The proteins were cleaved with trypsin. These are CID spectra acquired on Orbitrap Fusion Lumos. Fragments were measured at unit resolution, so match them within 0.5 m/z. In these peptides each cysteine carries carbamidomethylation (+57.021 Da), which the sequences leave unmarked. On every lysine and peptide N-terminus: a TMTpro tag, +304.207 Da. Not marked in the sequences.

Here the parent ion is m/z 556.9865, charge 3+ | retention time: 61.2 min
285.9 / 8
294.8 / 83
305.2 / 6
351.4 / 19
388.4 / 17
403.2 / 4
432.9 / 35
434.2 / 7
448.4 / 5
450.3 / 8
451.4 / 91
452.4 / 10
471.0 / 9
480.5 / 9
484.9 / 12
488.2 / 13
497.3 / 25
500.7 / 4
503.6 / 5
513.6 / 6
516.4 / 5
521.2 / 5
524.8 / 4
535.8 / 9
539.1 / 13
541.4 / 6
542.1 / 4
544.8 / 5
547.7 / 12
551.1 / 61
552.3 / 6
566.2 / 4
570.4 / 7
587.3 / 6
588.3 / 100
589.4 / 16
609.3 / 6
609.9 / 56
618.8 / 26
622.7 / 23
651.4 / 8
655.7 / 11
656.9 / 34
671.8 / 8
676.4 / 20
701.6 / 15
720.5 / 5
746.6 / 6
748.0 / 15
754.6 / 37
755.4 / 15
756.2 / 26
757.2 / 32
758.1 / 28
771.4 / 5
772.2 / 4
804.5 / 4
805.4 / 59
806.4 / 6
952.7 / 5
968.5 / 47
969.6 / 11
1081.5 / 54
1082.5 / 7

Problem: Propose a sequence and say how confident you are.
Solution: EIEEYIHK - 99%

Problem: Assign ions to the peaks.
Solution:
- y2++, 294.8
- y3++, 351.4
- b4++, 403.2
- y4++, 432.9
- y1, 451.4
- y1 M+1, 452.4
- b5++, 484.9
- y5-H2O++, 488.2
- y5++, 497.3
- b6++, 541.4
- p-H2O+++, 551.1
- y2-H2O, 570.4
- y2, 588.3
- y2 M+1, 589.4
- b7++, 609.9
- y7++, 618.8
- b3, 676.4
- b4, 805.4
- b4 M+1, 806.4
- b5, 968.5
- b5 M+1, 969.6
- b6, 1081.5
- b6 M+1, 1082.5

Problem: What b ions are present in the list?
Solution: b3, b4, b5, b6 and b7.